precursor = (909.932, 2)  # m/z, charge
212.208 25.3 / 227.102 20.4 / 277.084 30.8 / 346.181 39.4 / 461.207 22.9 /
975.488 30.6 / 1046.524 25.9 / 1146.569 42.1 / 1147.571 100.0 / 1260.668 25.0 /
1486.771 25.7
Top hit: M[Oxidation]EGPEITATEAVLDNGR
Confidence: probable, 90%
Other possibilities: none found
Modifications: oxidation on M1
Chemical formula: C74H123N21O30S
Theoretical neutral mass: 1817.8465 Da
Intensity explained: 35%
Bond coverage: 4 of 16
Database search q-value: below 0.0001
From protein: Polyribonucleotide nucleotidyltransferase (pnp, A0AAJ5SH08)
Position in protein: 1-17
Precursor neutral mass: 1817.849 Da
Order not shown by the fragments: M1-E2, G3-I6, T7-L13, N15-R17
Marked peaks: y3 = 346.181, y4 = 461.207, y11 = 1146.569, b2 = 277.084

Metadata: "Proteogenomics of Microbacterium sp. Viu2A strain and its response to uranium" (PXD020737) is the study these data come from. In terms of species, the sample is from Microbacterium sp. Recorded for this sample: strain: Viu2A. Protease for the digest: trypsin. Instrument = Q Exactive HF.